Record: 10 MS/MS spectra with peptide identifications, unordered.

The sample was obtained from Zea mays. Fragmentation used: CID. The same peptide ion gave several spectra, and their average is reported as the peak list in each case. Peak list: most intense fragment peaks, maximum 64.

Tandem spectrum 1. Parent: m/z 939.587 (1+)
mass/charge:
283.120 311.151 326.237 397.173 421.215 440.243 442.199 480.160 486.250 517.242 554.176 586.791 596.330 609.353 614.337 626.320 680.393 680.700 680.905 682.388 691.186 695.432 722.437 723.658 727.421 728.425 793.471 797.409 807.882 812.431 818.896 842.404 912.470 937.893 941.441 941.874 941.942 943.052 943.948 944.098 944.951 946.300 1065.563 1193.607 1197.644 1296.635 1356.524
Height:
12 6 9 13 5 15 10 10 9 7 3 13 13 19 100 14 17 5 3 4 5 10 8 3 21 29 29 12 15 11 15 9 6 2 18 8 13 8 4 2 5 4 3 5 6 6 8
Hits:
1. LVLPGELAK | 99%
Mods: none
Intensity explained: 36%
Backbone bonds with an ion: 5 of 8
Annotation: 326.237 -> b3, 596.330 -> y6-H2O, 609.353 -> b6, 614.337 -> y6, 722.437 -> b7, 727.421 -> y7, 793.471 -> b8

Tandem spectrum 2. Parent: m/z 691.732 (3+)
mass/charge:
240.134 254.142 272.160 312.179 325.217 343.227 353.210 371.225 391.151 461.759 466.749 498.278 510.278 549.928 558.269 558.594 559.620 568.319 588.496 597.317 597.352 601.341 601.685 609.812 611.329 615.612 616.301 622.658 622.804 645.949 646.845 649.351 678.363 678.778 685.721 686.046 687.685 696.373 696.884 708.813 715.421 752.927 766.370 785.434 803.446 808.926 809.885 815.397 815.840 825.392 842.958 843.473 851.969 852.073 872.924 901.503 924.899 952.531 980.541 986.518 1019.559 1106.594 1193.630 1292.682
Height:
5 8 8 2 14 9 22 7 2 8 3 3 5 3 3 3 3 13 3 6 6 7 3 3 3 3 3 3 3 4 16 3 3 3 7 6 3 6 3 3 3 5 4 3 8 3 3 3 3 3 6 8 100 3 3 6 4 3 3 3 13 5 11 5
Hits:
1. LGTVPTLVVSSPHAAQQVLR | 99%
Mods: none
Intensity explained: 70%
Backbone bonds with an ion: 12 of 19
Annotation: 254.142 -> b3-H2O, 272.160 -> b3, 343.227 -> a4, 353.210 -> b4-H2O, 371.225 -> b4, 461.759 -> y8++, 510.278 -> y9++, 597.317 -> y11++, 597.352 -> internal-PTLVVS, 601.341 -> y17+++, 601.685 -> y17+++ isotope, 646.845 -> y12++, 685.721 -> precursor-H2O+++, 686.046 -> precursor-NH3+++, 696.373 -> y13++, 696.884 -> y13++ isotope, 752.927 -> y14++, 785.434 -> y7, 803.446 -> y15++, 842.958 -> y16-H2O++, 843.473 -> y16-NH3++, 851.969 -> y16++, 901.503 -> y17++, 980.541 -> y19++, 1019.559 -> y9, 1106.594 -> y10, 1193.630 -> y11, 1292.682 -> y12

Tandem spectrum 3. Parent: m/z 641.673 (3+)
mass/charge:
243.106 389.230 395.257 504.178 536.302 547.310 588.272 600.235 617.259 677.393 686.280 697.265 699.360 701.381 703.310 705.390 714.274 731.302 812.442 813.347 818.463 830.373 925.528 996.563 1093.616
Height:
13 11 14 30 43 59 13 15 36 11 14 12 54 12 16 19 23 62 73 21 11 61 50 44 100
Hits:
1. NQTC(+57.02)LNVPAILYFLEK | 99%
Mods: carbamidomethylation on C4
Intensity explained: 91%
Backbone bonds with an ion: 11 of 15
Protein: Small ribosomal subunit protein bS16c (rps16, P27723)
Annotation: 243.106 -> b2, 389.230 -> y3, 395.257 -> internal-PAIL, 504.178 -> b4, 536.302 -> y4, 547.310 -> y9++, 600.235 -> b5-NH3, 617.259 -> b5, 699.360 -> y5, 703.310 -> a6, 705.390 -> internal-PAILYF, 714.274 -> b6-NH3, 731.302 -> b6, 812.442 -> y6, 813.347 -> b7-NH3, 830.373 -> b7, 925.528 -> y7, 996.563 -> y8, 1093.616 -> y9

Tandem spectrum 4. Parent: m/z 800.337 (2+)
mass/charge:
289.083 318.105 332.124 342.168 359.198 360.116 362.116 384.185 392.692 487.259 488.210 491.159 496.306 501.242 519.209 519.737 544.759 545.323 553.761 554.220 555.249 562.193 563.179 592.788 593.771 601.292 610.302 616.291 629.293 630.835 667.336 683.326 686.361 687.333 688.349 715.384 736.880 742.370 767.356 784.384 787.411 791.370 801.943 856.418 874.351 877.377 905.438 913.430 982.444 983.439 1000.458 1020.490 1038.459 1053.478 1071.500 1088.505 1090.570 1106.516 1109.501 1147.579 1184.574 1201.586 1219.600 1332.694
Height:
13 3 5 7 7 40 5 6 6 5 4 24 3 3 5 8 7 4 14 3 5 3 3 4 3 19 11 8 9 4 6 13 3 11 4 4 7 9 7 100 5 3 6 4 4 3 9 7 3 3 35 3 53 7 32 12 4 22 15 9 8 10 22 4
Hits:
1. (+42.01)-MDAMAPEEYASQSK | 90%
Mods: acetylation on the N-terminus
Intensity explained: 27%
Backbone bonds with an ion: 5 of 13
Annotation: 289.083 -> b2, 318.105 -> internal-DAM, 332.124 -> a3, 360.116 -> b3, 491.159 -> b4, 519.209 -> internal-PEEY, 519.737 -> y9++, 555.249 -> y10++, 562.193 -> b5, 683.326 -> y6, 1038.459 -> y9, 1109.501 -> y10

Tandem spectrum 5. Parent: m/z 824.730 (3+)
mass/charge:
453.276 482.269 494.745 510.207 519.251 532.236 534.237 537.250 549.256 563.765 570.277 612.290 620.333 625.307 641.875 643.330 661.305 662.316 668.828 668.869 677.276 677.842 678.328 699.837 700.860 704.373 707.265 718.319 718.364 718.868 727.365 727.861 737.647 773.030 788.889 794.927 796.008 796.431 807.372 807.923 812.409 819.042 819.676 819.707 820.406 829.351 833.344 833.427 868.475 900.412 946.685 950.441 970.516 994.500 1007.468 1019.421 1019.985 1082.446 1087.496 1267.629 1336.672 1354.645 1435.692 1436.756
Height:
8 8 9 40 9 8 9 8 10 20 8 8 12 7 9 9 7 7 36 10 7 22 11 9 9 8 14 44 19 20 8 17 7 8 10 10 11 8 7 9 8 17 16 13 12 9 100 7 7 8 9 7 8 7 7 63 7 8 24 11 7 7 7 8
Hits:
1. LWC(+57.02)LTHIETLSVWDWNDGAR | 90%
Mods: carbamidomethylation on C3
Intensity explained: 50%
Backbone bonds with an ion: 7 of 19
Annotation: 510.207 -> y8++, 532.236 -> y5, 625.307 -> b10-H2O++, 668.828 -> b11-H2O++, 677.842 -> b11++, 718.319 -> y6, 718.364 -> b12-H2O++, 718.868 -> b12-H2O++ isotope, 727.365 -> b12++, 819.042 -> precursor-NH3+++, 820.406 -> b13++, 833.344 -> y7, 950.441 -> y16++, 1019.421 -> y8, 1267.629 -> b10, 1336.672 -> b11-H2O, 1354.645 -> b11, 1435.692 -> b12-H2O

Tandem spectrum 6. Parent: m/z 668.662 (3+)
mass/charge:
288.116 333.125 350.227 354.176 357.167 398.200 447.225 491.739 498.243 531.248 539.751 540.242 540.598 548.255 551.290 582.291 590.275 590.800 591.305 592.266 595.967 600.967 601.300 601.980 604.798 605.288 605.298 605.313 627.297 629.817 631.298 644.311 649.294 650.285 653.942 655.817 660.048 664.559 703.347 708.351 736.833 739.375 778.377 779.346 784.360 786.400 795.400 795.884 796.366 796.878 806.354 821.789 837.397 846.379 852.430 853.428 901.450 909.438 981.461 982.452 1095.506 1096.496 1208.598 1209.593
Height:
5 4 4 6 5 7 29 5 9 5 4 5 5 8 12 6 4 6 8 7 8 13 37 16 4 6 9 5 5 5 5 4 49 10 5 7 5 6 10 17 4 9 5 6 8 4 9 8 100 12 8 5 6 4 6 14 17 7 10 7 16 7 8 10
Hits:
1. LVHSGGPFGENIFW(+15.99)GSAGR | 99%
Mods: oxidation on W14
Intensity explained: 50%
Backbone bonds with an ion: 10 of 18
Annotation: 350.227 -> b3, 357.167 -> internal-ENI, 398.200 -> b8++, 447.225 -> y5, 539.751 -> b11-NH3++, 548.255 -> b11++, 551.290 -> b6, 604.798 -> b12++, 605.288 -> y11++, 631.298 -> y6-H2O, 649.294 -> y6, 778.377 -> y7-H2O, 779.346 -> y7-NH3, 784.360 -> y15++, 795.400 -> b8, 796.366 -> y7, 852.430 -> b9, 909.438 -> y8, 981.461 -> b10, 982.452 -> b10 isotope, 1095.506 -> b11, 1096.496 -> b11 isotope, 1208.598 -> b12, 1209.593 -> b12 isotope

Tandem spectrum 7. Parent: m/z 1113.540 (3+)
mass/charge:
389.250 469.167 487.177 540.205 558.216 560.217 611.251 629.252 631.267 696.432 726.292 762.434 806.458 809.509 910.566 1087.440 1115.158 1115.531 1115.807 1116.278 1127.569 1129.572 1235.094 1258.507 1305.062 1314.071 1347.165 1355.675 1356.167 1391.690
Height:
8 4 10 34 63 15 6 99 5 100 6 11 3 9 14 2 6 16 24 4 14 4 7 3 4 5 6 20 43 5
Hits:
1. (+42.01)-MDPTAAPGSGGTPGDSDATSPTNTTVTLPPLTLR | 90%
Mods: acetylation on the N-terminus
Intensity explained: 82%
Backbone bonds with an ion: 11 of 33
Annotation: 389.250 -> y3, 469.167 -> b4-H2O, 487.177 -> b4, 540.205 -> b5-H2O, 558.216 -> b5, 611.251 -> b6-H2O, 629.252 -> b6, 696.432 -> y6, 726.292 -> b7, 762.434 -> y14++, 809.509 -> y7, 910.566 -> y8, 1127.569 -> y22++, 1235.094 -> y25++, 1347.165 -> y28-NH3++, 1355.675 -> y28++, 1356.167 -> y28++ isotope

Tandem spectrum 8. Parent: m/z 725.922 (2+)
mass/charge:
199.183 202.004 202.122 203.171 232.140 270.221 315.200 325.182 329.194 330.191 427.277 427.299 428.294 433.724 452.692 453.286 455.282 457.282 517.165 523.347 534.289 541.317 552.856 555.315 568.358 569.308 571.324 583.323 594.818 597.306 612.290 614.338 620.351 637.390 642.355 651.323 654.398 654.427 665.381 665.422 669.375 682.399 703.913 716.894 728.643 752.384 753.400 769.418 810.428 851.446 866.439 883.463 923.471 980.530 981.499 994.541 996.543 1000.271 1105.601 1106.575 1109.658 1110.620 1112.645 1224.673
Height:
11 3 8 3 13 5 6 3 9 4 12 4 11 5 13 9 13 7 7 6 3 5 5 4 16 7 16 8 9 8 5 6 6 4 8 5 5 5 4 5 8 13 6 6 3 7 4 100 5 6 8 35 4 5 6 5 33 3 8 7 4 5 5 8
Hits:
1. LIDILNPTNKPGR | 99%
Mods: none
Intensity explained: 59%
Backbone bonds with an ion: 10 of 12
Annotation: 199.183 -> a2, 232.140 -> y2, 325.182 -> internal-LNP, 329.194 -> y3, 330.191 -> y3 isotope, 433.724 -> y8-NH3++, 455.282 -> b4, 457.282 -> y4, 555.315 -> y10++, 568.358 -> b5, 571.324 -> y5, 665.381 -> b6-NH3, 669.375 -> y12++, 682.399 -> b6, 716.894 -> precursor-H2O++, 752.384 -> y7-NH3, 753.400 -> y7-NH3 isotope, 769.418 -> y7, 866.439 -> y8-NH3, 883.463 -> y8, 994.541 -> b9, 996.543 -> y9, 1105.601 -> b10-NH3, 1109.658 -> y10, 1224.673 -> y11

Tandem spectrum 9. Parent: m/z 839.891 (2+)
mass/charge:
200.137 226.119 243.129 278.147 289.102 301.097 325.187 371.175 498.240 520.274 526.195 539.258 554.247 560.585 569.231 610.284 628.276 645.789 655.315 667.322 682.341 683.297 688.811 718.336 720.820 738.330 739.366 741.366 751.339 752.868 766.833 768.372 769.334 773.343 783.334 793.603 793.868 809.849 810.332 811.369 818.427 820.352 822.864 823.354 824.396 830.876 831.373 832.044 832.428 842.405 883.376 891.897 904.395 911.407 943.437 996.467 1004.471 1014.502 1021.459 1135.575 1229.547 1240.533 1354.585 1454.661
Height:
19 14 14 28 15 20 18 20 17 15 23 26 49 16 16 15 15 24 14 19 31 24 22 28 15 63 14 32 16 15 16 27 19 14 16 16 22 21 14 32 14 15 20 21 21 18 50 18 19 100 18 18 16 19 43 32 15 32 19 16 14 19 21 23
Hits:
1. PQVNDELDTQNFMK | 99%
Mods: none
Intensity explained: 29%
Backbone bonds with an ion: 10 of 13
Annotation: 226.119 -> b2, 278.147 -> y2, 325.187 -> b3, 539.258 -> y4, 554.247 -> b5, 667.322 -> y5, 683.297 -> b6, 718.336 -> y12-H2O++, 751.339 -> y6-NH3, 768.372 -> y6, 830.876 -> precursor-H2O++, 831.373 -> precursor-NH3++, 883.376 -> y7, 911.407 -> b8, 996.467 -> y8, 1240.533 -> y10, 1354.585 -> y11

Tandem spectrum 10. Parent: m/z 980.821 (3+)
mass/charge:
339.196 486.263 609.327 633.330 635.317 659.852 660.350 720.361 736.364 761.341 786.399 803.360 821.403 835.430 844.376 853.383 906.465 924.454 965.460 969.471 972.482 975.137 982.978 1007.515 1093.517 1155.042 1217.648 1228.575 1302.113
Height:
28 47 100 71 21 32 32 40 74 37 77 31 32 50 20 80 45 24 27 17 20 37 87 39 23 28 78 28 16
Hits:
1. PAGLFFSTGSQGGGQETTPLTAVTQLTHH | 99%
Mods: none
Intensity explained: 64%
Backbone bonds with an ion: 14 of 28
Annotation: 339.196 -> b4, 486.263 -> b5, 609.327 -> y11++, 633.330 -> b6, 635.317 -> y5, 659.852 -> y12++, 660.350 -> y12++ isotope, 720.361 -> b7, 736.364 -> y6, 821.403 -> b8, 835.430 -> y7, 906.465 -> y8, 924.454 -> y18++, 965.460 -> b10, 975.137 -> precursor-NH3+++, 1007.515 -> y9, 1093.517 -> b11, 1217.648 -> y11